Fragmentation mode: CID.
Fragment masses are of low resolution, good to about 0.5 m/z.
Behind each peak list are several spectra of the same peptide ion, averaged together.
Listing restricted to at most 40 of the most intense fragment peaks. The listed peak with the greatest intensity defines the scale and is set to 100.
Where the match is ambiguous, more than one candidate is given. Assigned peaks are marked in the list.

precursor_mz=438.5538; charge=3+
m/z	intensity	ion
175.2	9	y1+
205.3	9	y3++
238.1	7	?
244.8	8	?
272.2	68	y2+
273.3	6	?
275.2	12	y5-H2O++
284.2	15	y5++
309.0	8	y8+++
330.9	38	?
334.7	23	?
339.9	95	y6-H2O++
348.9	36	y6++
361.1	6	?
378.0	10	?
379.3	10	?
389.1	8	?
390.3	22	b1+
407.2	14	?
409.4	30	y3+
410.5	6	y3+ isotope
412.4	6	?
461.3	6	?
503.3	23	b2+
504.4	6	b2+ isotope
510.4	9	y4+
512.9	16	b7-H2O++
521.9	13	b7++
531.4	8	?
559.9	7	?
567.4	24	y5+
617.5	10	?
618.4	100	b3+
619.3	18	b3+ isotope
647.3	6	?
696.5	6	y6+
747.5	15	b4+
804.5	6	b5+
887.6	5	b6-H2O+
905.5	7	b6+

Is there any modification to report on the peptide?
Yes, it bears a TMT 6/10/11-plex tag on the N-terminus and carbamidomethylation on C1.

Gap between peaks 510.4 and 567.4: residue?
A difference of 57.0 is observed; it matches glycine (G), residue mass 57.0.

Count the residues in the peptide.
It contains 9 residues.

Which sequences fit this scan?
[+229.1629]-C[+57.0215]IDEGTHPR (confidence 0.99)

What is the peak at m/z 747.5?
m/z 747.5 is due to b4+, that is, the first 4 residues (CIDE), charge 1+.

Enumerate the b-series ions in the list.
b1, b2, b3, b4, b5, b6 and b7.

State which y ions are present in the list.
y1, y2, y3, y4, y5, y6 and y8.